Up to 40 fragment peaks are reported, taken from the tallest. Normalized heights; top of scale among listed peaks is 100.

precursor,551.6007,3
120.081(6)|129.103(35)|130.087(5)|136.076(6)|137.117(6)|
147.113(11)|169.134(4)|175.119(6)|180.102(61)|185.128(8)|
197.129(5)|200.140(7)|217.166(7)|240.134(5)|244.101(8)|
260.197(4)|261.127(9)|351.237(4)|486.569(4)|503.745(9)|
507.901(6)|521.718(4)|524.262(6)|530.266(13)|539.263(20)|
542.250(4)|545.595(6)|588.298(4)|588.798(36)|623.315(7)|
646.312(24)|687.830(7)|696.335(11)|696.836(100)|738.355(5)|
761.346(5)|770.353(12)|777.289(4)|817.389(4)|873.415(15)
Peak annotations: 185.128 = y1+, 197.129 = b2-CH4SO+, 261.127 = b2+, 351.237 = y2+, 503.745 = y8++, 530.266 = precursor-CH4SO+++, 539.263 = y9++, 545.595 = precursor-H2O+++, 588.798 = y10++, 646.312 = y11++, 687.830 = y12-H2O++, 696.836 = y12++, 738.355 = y13-CH4SO++, 761.346 = y13-H2O++, 770.353 = y13++
ID: LM(+15.99)TDVAGNPEEER(+10.01)R(+10.01)
Confidence: 99%
PTMs: oxidation on M2, a heavy SILAC label on R13 and a heavy SILAC label on R14; Chemical formula: C53[13C]12H109N13[15N]8O26S; Monoisotopic mass: 1651.7739 Da; Intensity explained: 52%; Bond coverage: 8 of 13; Protein match: Brahma-associated protein of 60 kDa (Bap60, Q9VYG2); Species: Drosophila melanogaster; Observed mass: 1651.780 Da

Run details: The sample under study is from Drosophila melanogaster. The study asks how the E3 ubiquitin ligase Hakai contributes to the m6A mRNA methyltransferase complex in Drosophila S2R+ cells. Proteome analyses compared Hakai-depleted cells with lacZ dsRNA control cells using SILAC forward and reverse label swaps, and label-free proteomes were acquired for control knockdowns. Experimental condition: strain: S2R+; material: cells; silac mix: Hakai knockdown (heavy) vs lacZ control knockdown (light), forward. The enzyme used for digestion was trypsin. Setup: Q Exactive Plus, HCD.